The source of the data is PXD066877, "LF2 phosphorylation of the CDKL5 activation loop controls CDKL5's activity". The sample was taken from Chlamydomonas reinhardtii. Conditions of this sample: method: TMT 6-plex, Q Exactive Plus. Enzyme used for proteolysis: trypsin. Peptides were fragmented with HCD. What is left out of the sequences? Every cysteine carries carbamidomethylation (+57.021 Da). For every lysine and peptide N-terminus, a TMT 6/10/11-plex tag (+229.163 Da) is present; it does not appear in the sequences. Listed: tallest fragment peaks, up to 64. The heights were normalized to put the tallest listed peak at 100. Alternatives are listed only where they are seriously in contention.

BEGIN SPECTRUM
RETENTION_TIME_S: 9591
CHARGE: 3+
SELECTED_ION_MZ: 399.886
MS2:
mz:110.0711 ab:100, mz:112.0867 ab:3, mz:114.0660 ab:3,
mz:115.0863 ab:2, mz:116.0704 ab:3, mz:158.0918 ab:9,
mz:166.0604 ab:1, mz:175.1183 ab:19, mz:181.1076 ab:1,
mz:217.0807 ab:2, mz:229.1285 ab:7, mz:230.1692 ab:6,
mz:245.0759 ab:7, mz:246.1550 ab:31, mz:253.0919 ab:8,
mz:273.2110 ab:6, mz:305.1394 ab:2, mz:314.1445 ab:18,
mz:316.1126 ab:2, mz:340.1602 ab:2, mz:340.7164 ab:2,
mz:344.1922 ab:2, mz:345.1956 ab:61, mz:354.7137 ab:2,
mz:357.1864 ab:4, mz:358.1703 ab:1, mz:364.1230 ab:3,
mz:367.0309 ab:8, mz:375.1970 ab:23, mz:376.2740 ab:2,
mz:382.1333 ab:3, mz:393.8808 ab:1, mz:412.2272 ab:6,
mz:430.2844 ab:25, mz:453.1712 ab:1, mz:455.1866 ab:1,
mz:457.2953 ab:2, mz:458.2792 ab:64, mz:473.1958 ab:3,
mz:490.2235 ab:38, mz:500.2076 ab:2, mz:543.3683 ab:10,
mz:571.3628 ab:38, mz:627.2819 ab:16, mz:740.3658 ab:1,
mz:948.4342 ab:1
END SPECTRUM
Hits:
- DLLHDEAR	near certain
Mods: only the fixed ones | Calculated monoisotopic mass: 1196.6352 Da | Backbone bonds with an ion: 7 of 7 | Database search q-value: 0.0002 | Protein: Glucose-6-phosphate isomerase (CHLRE_03g175400v5, A8IE23) | Protein's organism: Chlamydomonas reinhardtii | Residues the ladder does not order: none
Matched peaks:
110.0711 imm(H)
112.0867 imm(R-NH3)
158.0918 y1-NH3+
175.1183 y1+
217.0807 internal-DE-CO
229.1285 y2-NH3+
230.1692 cleaved tag
245.0759 internal-DE
246.1550 y2+
253.0919 internal-HD
305.1394 y5-H2O++
314.1445 y5++
316.1126 internal-DEA
345.1956 b1+
354.7137 b4++
357.1864 y3-H2O+
358.1703 y3-NH3+
364.1230 internal-HDE-H2O
375.1970 y3+
382.1333 internal-HDE
393.8808 parent-H2O+++
412.2272 b5++
430.2844 a2+
453.1712 internal-HDEA
458.2792 b2+
473.1958 y4-NH3+
490.2235 y4+
543.3683 a3+
571.3628 b3+
627.2819 y5+
740.3658 y6+